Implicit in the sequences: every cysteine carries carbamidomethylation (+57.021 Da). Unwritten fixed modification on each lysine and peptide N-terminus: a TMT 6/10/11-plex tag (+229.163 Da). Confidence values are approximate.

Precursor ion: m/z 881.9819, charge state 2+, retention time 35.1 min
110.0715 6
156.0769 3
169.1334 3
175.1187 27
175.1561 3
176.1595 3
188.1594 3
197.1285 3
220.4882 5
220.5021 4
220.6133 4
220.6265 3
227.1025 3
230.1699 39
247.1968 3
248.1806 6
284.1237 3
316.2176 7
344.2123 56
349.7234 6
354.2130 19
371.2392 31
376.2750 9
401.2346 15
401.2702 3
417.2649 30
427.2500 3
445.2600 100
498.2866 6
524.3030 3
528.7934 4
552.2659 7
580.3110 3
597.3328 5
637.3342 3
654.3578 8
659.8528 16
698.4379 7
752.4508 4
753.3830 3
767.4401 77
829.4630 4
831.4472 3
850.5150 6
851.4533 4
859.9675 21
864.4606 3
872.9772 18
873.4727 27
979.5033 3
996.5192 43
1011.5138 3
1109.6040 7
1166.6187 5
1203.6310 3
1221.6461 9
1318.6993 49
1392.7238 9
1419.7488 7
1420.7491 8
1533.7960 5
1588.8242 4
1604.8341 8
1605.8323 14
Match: NTPPIEDLGPEPVR - very strong
Molecular formula: C75[13C]4H128N19[15N]O25
Theoretical neutral mass: 1761.9464 Da
Mass error: +1.6 ppm
Explained intensity: 79%
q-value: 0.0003
Assigned peaks:
- 445.2600: b2
- 767.4401: y7
- 344.2123: b1
- 1318.6993: y12
- 996.5192: b7
- 230.1699: intact tag
- 371.2392: y3
- 417.2649: a2
- 175.1187: y1
- 873.4727: p-NH3++
- 354.2130: y3-NH3
- 872.9772: p-H2O++
- 659.8528: y12++
- 1392.7238: b11
- 1221.6461: y11
- 654.3578: y6
- 1420.7491: y13 iso1
- 316.2176: a1
- 552.2659: PPIED internal
- 1419.7488: y13
- 1109.6040: b8
- 597.3328: y5
- 1166.6187: b9
- 752.4508: b5
- 227.1025: PE internal
- 637.3342: y6-NH3
- 197.1285: PV internal
- 864.4606: b6-NH3
- 427.2500: b2-H2O
- 1011.5138: y9
- 1203.6310: y11-H2O
- 284.1237: GPE internal
- 524.3030: b3-H2O
- 169.1334: PV-CO internal
- 580.3110: y5-NH3

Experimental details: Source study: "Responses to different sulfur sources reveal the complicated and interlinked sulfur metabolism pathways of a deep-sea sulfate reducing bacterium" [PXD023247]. Sample source (organism): Oceanidesulfovibrio marinus. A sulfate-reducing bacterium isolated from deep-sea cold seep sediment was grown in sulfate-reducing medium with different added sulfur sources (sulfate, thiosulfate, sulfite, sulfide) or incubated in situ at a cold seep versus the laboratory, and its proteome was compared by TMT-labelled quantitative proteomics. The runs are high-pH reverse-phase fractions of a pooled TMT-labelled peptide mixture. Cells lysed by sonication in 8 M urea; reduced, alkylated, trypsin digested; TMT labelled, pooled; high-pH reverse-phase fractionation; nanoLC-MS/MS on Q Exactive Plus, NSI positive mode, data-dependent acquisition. Sample conditions: run type: fraction series; strain: CS1; material: cells. Digestion: trypsin. Run on Q Exactive Plus, fragmented with HCD.